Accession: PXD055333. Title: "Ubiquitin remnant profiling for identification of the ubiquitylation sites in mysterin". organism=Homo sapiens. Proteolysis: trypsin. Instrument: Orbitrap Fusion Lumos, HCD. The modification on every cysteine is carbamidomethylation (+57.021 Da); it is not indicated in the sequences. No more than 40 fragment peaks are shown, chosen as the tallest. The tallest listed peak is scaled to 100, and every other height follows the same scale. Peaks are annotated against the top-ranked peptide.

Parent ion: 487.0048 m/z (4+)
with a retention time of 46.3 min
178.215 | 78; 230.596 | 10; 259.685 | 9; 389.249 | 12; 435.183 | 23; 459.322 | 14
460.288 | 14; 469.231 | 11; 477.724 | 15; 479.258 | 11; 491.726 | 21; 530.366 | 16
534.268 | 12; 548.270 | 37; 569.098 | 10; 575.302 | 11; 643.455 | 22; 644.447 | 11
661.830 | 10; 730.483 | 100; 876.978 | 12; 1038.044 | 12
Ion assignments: 389.249: y2+ | 460.288: y3+ | 435.183: b7++ | 491.726: b8++ | 548.270: b9++ | 661.830: b11++
Possible sequences:
- CKAEHDQLLLNYAK(+114.04)K, probability 80%
- CKAEHDQLLLNYAKK(+114.04), probability 10%
Protein: Lamin-B1 (LMNB1, P20700); Position in protein: 110-124; Neutral mass: 1943.990 Da